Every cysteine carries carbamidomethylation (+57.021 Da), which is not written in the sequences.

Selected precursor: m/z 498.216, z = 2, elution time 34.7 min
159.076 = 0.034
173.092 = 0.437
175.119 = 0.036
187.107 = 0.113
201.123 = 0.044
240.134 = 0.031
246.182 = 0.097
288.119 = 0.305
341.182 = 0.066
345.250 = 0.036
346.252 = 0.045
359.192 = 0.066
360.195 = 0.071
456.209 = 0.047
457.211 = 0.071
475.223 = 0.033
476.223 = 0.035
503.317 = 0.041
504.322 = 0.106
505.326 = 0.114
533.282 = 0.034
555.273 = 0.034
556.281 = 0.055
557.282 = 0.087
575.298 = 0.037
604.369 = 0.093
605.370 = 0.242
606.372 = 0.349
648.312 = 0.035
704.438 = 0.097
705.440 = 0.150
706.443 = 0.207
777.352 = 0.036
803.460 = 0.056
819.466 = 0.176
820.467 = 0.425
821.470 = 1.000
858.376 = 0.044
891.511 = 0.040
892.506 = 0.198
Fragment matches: 175.119 (y1), 533.282 (y4), 648.312 (y5), 777.352 (y6)
Matches: {"M[Oxidation]AEDWATR": "90%"}
PTMs: oxidation on M1
Elemental formula: C41H62N12O15S
Calculated monoisotopic mass: 994.4178 Da
Share of listed intensity explained: 3%
Cleavages seen: 4 of 7
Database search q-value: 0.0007
Protein's organism: Aquifex aeolicus
Observed mass: 994.417 Da

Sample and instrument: In terms of species, the sample is from Aquifex aeolicus. The sample: strain: VF5; material: cells; medium: SME mineral medium with thiosulfate under H2/CO2; time: late exponential phase; extract: total protein extract (5% SDS), S-Trap digestion. The enzyme used for digestion was trypsin. Fragmentation by HCD; spectra measured on Q Exactive.